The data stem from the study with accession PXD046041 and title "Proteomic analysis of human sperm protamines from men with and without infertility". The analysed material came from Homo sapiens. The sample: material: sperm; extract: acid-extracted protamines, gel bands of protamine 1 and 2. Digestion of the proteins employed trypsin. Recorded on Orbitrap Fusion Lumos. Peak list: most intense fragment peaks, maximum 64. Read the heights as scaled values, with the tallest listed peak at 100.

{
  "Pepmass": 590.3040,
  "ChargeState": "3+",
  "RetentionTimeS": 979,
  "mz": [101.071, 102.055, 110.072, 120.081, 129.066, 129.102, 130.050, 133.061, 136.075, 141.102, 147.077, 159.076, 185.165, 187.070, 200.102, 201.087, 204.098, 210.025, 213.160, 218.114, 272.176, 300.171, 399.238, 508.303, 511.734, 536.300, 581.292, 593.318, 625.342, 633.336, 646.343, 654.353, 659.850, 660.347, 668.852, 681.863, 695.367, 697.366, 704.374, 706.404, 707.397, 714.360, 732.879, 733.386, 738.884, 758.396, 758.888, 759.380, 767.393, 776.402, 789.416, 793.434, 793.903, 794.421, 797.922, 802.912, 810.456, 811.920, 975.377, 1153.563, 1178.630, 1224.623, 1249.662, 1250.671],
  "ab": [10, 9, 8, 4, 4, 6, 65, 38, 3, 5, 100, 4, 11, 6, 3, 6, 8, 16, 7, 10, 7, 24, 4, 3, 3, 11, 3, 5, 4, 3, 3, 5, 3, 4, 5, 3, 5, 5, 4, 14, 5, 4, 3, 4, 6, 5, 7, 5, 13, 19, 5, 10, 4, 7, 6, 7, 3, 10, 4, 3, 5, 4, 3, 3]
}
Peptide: LWVHGLSKEQASASGAQ
Probability: 99%
PTMs: none | Formula: C77H121N23O25 | Calculated mass: 1767.8904 Da | Bonds covered: 12 of 16 | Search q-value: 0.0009 | Protein: Semenogelin-2 (SEMG2, Q02383) | Position in protein: 166-182 | Protein's organism: Homo sapiens | Cleavage: one end was not made by the enzyme | Order not shown by the fragments: L1-W2, K8-Q10, S14-G15
Peak annotations: 147.077 (y1) | 130.050 (y1-NH3) | 300.171 (b2) | 776.402 (b15++) | 706.404 (b6) | 767.393 (b15-H2O++) | 536.300 (b4) | 218.114 (y2) | 101.071 (immonium Q) | 793.434 (b7) | 811.920 (b16++) | 102.055 (immonium E) | 110.072 (immonium H) | 272.176 (a2) | 802.912 (b16-H2O++) | 201.087 (y2-NH3) | 738.884 (b14-H2O++) | 1178.630 (b10) | 695.367 (b13-H2O++) | 668.852 (b12++) | 593.318 (b5) | 704.374 (b13++) | 660.347 (b12-NH3++) | 159.076 (AS internal) | 129.066 (y1-H2O) | 625.342 (b11++) | 399.238 (b3) | 1250.671 (b11 iso1) | 1249.662 (b11) | 200.102 (y2-H2O) | 508.303 (a4) | 659.850 (b12-H2O++)